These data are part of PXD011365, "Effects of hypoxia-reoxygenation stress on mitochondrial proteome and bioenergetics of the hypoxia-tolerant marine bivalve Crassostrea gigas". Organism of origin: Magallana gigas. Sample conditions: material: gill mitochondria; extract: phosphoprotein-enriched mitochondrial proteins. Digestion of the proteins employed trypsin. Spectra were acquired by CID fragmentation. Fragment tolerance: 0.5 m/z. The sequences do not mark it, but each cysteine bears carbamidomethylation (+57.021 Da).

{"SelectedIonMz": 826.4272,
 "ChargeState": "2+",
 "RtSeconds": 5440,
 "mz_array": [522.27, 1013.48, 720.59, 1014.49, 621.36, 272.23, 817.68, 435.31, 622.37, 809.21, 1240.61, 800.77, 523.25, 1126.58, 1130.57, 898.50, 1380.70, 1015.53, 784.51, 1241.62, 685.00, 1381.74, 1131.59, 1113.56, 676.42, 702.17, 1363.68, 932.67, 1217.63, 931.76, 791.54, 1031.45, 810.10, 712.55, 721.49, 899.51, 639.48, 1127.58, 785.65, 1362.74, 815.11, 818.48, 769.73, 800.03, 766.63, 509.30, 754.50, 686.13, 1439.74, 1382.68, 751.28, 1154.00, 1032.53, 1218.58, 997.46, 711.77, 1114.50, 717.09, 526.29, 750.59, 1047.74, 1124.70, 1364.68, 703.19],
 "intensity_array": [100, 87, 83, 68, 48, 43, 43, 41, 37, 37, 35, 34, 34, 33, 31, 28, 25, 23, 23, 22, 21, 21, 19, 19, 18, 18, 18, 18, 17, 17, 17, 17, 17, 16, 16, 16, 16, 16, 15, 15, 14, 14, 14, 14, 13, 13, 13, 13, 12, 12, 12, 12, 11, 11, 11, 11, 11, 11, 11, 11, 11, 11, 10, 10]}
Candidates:
#1 LVAQNLDNYVSYPR (near certain, 99%)
Elemental formula: C74H114N20O23
Calculated monoisotopic mass: 1650.8366 Da
Error: +2.0 ppm
Matched intensity: 68%
Bonds covered: 11 of 13
What each peak is:
* 272.23 = y2
* 435.31 = y3
* 509.30 = b5-NH3
* 522.27 = y4
* 523.25 = y4 iso1
* 526.29 = b5
* 621.36 = y5
* 639.48 = b6
* 685.00 = y11++
* 720.59 = y12++
* 754.50 = b7
* 784.51 = y6
* 817.68 = precursor-H2O++
* 898.50 = y7
* 899.51 = y7 iso1
* 1013.48 = y8
* 1014.49 = y8 iso1
* 1031.45 = b9
* 1032.53 = b9 iso1
* 1113.56 = b10-NH3
* 1114.50 = b10-NH3 iso1
* 1126.58 = y9
* 1127.58 = y9 iso1
* 1130.57 = b10
* 1131.59 = b10 iso1
* 1217.63 = b11
* 1218.58 = b11 iso1
* 1240.61 = y10
* 1241.62 = y10 iso1
* 1362.74 = b12-H2O
* 1363.68 = b12-NH3
* 1364.68 = b12-NH3 iso1
* 1380.70 = b12
* 1381.74 = b12 iso1
* 1439.74 = y12